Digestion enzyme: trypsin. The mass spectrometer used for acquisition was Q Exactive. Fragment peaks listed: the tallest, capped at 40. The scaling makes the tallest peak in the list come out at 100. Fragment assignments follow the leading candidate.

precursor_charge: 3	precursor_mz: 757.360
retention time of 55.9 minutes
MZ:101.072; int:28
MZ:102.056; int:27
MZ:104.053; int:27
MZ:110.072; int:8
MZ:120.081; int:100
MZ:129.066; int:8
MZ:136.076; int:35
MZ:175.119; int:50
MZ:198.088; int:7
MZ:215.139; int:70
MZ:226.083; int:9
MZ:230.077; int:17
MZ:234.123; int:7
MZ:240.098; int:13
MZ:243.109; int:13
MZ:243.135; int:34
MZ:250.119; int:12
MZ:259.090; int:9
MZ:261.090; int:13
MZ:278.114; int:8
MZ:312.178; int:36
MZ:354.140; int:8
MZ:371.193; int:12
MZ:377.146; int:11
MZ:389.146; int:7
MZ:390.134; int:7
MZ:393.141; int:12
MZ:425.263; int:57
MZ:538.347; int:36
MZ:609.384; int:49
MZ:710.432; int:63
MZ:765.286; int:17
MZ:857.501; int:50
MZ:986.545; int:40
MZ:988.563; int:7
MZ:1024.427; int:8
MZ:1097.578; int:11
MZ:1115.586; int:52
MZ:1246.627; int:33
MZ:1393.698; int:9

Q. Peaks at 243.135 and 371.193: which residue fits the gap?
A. The interval measures 128.058 and matches glutamine (Q), residue mass 128.059.

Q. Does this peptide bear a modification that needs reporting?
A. None to report.

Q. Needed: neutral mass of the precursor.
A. The neutral mass is 2269.058 Da, from (m/z − 1.00728) × 3.

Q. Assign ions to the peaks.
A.
175.12	y(1) +R
312.18	y(2) +H
425.26	y(3) +L
538.35	y(4) +I
609.38	y(5) +A
710.43	y(6) +T
857.50	y(7) +F
986.55	y(8) +E
1115.59	y(9) +E
1246.63	y(10) +M
1393.70	y(11) +F
243.14	b(2) +LE
371.19	b(3) +Q
1097.58	y(9)-H2O
215.14	a(2)
230.08	int DN
243.11	int QN
250.12	int NY-CO
261.09	int ME
278.11	int NY
377.15	int DNF
390.13	int MEE
393.14	int NYD
101.07	imm(Q)
102.06	imm(E)
104.05	imm(M)
110.07	imm(H)
120.08	imm(F)
136.08	imm(Y)

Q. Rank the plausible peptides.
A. LEQNYDNFMEEFTAILHR
Confidence in the match: 0.99

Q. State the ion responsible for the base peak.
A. What appears at m/z 120.081 is imm(F), namely the immonium ion of phenylalanine.

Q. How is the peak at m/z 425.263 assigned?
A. The ion observed at m/z 425.263 is y(3). It represents the last 3 residues (LHR), charge 1+.